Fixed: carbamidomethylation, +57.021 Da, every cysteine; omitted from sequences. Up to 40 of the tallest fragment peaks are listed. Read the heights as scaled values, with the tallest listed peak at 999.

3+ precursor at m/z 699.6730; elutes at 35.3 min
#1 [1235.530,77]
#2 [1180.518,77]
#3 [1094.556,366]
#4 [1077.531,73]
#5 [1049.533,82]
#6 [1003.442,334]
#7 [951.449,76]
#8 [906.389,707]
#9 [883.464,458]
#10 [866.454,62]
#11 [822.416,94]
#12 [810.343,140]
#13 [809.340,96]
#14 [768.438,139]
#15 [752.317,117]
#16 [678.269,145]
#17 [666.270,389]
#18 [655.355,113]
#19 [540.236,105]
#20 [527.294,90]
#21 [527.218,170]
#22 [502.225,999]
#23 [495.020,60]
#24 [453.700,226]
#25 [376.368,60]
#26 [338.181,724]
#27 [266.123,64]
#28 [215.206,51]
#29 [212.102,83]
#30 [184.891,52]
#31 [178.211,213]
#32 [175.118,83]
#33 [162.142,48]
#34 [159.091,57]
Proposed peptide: IYLHQLDPNPPGPDSDYR (near certain, 99%)
Molecular formula: C94H137N25O30
Calculated mass: 2095.9963 Da
Precursor mass error: +0.4 ppm
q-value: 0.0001
Protein's organism: Mycolicibacterium smegmatis
Precursor neutral mass: 2095.997 Da
Peaks accounted for: [(175.118, "y1"), (212.102, "internal-PN"), (266.123, "internal-HQ"), (338.181, "y2"), (453.700, "y8^2"), (502.225, "y9^2"), (527.294, "b4"), (540.236, "y4"), (655.355, "b5"), (752.317, "y6"), (768.438, "b6"), (809.340, "y7"), (883.464, "b7"), (906.389, "y8"), (1003.442, "y9"), (1077.531, "b9-NH3"), (1094.556, "b9")]

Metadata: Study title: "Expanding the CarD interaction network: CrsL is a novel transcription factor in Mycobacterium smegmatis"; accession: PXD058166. Source organism: Mycolicibacterium smegmatis. Conditions of this sample: material: cells; genotype: ApeB-FLAG; treatment: anhydrotetracycline induction; dose: 10 ng/mL anhydrotetracycline; time: stationary phase (24 h); medium: Middlebrook 7H9 with 0.2% glycerol and 0.05% Tween 80; extract: anti-FLAG immunoprecipitation eluate. The digestion used trypsin. Instrument and fragmentation method: Orbitrap Fusion Lumos, HCD.